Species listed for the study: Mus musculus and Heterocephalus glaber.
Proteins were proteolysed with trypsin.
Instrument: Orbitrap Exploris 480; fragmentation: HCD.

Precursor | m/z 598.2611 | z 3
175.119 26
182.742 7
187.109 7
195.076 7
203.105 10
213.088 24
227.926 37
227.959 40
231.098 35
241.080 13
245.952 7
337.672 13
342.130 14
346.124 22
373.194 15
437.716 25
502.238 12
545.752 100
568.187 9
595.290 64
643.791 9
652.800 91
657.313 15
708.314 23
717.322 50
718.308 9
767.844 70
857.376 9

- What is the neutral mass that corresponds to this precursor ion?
  (m/z − 1.00728) × 3 = 1791.761 Da.

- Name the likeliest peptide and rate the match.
  EETEDVSEEAPMRDR - 99%

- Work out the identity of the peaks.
  175.119 → y1
337.672 → y5(2+)
373.194 → y6(2+)
437.716 → y7(2+)
502.238 → y8(2+)
545.752 → y9(2+)
595.290 → y10(2+)
652.800 → y11(2+)
717.322 → y12(2+)
767.844 → y13(2+)
657.313 → y5-17
643.791 → y11-18(2+)
708.314 → y12-18(2+)
241.080 → b2-18
342.130 → b3-18
231.098 → a2
187.109 → int VS
346.124 → int TED

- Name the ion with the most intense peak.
  The peak at m/z 545.752 belongs to y9(2+), i.e. the last 9 residues (SEEAPMRDR), charge 2+.

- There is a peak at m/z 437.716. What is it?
  Peak at m/z 437.716, assigned y7(2+): the last 7 residues (EAPMRDR), charge 2+.

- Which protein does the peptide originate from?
  Sarcalumenin (Srl, A0AAX6RWF6, Heterocephalus glaber), residues 516 to 530 (not unique: other genes encoding it, 1).

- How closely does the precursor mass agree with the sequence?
  Calculated m/z 598.2600 implies an error of +1.9 ppm.